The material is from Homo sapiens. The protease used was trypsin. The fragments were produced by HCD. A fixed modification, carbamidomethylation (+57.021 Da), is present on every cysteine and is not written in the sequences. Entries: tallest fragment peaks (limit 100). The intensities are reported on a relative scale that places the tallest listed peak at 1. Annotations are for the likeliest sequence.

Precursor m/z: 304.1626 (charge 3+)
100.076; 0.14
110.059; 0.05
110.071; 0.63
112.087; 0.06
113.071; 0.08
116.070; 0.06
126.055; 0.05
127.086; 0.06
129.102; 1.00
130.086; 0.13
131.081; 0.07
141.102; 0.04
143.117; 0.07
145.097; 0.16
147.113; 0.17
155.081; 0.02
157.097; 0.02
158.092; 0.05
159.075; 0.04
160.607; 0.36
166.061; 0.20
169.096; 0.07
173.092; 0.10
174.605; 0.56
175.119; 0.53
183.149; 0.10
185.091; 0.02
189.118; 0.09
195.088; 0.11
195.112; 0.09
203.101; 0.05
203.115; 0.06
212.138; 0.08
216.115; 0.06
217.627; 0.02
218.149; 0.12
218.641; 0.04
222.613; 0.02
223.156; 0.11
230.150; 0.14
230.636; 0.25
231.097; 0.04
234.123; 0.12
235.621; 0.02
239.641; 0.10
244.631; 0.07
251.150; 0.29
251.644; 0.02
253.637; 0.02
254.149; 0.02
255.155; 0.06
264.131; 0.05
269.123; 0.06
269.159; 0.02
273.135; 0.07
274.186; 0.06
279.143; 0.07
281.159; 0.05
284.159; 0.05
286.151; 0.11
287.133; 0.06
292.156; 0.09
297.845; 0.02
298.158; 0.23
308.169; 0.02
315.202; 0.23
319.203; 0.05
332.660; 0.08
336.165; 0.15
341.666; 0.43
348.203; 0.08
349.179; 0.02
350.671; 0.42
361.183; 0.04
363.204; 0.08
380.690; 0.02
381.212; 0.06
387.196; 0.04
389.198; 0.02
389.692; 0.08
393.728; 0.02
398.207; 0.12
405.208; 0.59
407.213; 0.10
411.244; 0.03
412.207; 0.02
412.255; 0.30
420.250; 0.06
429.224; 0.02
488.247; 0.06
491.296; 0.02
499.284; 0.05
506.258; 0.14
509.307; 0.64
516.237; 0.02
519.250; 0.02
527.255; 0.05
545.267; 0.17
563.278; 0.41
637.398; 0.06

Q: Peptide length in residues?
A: 8 residues.

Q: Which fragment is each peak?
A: y1 +R 175.119 | y3 +TE 405.208 | y4 +T 506.258 | y5 +G 563.278 | y6(2+) +H 350.671 | y7(2+) +I 407.213 | b3 +PIH 348.203 | b3(2+) 174.605 | b4(2+) +G 203.115 | b5(2+) +T 253.637 | y1-17 158.092 | y2-18 286.151 | y2-17 287.133 | y3-18 387.196 | y4-18 488.247 | y5-18 545.267 | y5-18(2+) 273.135 | y6-18(2+) 341.666 | y7-18(2+) 398.207 | b5-18(2+) 244.631 | a2 183.149 | p-18(3+) 298.158 | GT-28 internal 131.081 | GT internal 159.075 | TT-18 internal 185.091 | HG internal 195.088 | TT internal 203.101 | IH-28 internal 223.156 | TE internal 231.097 | IH internal 251.150 | IHG internal 308.169 | immonium H 110.071 | immonium R-17 112.087

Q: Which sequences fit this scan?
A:
#1 PIHGTTER | 0.99

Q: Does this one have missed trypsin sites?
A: Missed cleavages: none.